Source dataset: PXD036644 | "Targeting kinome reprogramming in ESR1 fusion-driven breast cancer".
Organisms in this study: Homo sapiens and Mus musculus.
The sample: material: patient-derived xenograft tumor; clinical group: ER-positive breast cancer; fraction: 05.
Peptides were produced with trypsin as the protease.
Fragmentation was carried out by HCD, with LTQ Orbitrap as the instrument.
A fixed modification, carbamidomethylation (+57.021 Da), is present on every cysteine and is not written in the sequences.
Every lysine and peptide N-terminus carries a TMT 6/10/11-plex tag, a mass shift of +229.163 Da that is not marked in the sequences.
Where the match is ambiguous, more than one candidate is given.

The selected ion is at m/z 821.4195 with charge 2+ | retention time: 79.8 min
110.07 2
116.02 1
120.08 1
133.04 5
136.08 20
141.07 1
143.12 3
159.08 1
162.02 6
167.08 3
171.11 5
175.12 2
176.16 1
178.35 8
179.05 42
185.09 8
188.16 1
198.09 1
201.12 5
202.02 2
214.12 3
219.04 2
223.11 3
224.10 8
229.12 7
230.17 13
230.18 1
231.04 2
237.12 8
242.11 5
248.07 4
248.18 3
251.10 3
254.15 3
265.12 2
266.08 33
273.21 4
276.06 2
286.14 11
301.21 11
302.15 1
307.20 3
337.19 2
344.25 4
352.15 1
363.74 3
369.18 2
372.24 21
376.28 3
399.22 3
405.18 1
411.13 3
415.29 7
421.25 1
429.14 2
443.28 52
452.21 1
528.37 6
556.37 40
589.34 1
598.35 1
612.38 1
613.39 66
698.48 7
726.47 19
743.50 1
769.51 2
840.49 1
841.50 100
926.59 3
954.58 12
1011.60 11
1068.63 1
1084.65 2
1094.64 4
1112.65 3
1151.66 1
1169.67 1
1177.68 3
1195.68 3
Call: AAAIGIDLGTTYSC - 99%
Calculated monoisotopic mass: 1640.8283 Da
Matched intensity: 85%
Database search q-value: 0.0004
Neutral mass: 1640.824 Da
Residues whose order the peaks leave open: none
Peak identities: 179.05 y1, 266.08 y2, 429.14 y3, 301.21 b1, 372.24 b2, 443.28 b3, 556.37 b4, 613.39 b5, 726.47 b6, 841.50 b7, 954.58 b8, 1011.60 b9, 1112.65 b10, 248.07 y2-H2O, 411.13 y3-H2O, 1094.64 b10-H2O, 1195.68 b11-H2O, 273.21 a1, 344.25 a2, 415.29 a3, 528.37 a4, 698.48 a6, 926.59 a8, 1084.65 a10, 141.07 GT-H2O internal, 143.12 IG-CO internal, 159.08 GT internal, 171.11 IG internal, 201.12 ID-CO internal, 223.11 YS-CO internal, 229.12 ID internal, 237.12 TY-CO internal, 251.10 YS internal, 265.12 TY internal, 286.14 GID internal, 352.15 TYS internal, 399.22 IGID internal, 133.04 imm C(cam), 136.08 imm Y, 230.17 tag ion